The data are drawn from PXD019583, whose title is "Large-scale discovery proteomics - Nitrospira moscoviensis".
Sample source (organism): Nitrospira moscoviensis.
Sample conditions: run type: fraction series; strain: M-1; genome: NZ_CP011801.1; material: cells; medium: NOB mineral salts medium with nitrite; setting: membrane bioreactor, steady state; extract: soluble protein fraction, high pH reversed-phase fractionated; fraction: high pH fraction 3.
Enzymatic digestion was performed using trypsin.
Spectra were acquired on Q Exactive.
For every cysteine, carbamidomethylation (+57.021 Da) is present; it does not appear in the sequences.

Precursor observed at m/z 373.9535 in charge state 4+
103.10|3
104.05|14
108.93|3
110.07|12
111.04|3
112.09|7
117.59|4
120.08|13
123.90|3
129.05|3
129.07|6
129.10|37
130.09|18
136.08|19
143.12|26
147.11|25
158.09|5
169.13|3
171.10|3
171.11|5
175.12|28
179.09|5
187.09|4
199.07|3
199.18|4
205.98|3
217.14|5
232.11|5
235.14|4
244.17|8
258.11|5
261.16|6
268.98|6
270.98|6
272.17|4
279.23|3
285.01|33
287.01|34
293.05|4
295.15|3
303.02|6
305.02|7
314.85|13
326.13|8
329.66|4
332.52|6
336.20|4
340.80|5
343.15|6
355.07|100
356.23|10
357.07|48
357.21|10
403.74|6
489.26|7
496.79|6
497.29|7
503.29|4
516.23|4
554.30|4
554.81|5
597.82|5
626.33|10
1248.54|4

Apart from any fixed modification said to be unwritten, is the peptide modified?
No, none.

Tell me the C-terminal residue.
R (arginine).

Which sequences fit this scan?
AVAGSDSVGRPHIAR 99%

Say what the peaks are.
ion	m/z
immonium H	110.07
immonium R-NH3	112.09
a2	143.12
y1-NH3	158.09
b2	171.11
y1	175.12
y7++	403.74
y9++	496.79
y10++	554.30
y10++ isotope	554.81
y11++	597.82
y12++	626.33

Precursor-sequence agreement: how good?
The calculated m/z is 373.9549, so the error is -3.8 ppm.

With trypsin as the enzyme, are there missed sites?
No, none.